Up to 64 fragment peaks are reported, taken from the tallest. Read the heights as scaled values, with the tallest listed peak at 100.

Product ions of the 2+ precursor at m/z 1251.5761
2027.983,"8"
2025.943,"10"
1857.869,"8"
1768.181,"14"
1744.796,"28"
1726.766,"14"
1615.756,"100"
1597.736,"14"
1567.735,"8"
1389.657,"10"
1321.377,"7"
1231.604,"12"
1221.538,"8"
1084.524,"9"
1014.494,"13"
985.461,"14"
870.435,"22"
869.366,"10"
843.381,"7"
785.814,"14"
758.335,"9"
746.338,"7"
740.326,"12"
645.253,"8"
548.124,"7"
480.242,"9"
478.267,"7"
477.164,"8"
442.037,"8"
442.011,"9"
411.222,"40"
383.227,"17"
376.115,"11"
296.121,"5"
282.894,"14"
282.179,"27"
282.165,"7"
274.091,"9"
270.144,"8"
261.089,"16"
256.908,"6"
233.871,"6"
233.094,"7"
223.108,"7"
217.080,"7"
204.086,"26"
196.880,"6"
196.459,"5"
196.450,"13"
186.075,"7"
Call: MEDTPALEPEGTFVDYQTTMVK
Confidence in the match: 99%
PTMs: none
Elemental formula: C109H168N24O39S2
Calculated mass: 2501.1342 Da
Mass error: +1.4 ppm
Explained intensity: 61%
Backbone bonds with an ion: 12 of 21
Source protein: Talin 1 (TLN1, A0A671YKR0)
Position in protein: 1840-1861
Observed mass: 2501.138 Da
Residues whose order the peaks leave open: M1-E2, P5-A6, P9-E10, G11-T12, Y16-T18, T19-K22
Fragment annotation: int(DT) = 217.080; a2 = 233.094; b2 = 261.089; int(TPA) = 270.144; int(PAL) = 282.179; b3 = 376.115; int(TPAL) = 383.227; int(PALE) = 411.222; b4 = 477.164; y4 = 478.267; b6 = 645.253; b7-H2O = 740.326; b7 = 758.335; b8-H2O = 869.366; y7 = 870.435; y8 = 985.461; y9 = 1084.524; y10 = 1231.604; y12 = 1389.657; y14-H2O = 1597.736; y14 = 1615.756; y15 = 1744.796; y16 = 1857.869

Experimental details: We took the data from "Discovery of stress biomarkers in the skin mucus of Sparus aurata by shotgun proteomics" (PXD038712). Material from Sparus aurata was analysed. The protease here was trypsin. MS/MS acquired on Q Exactive.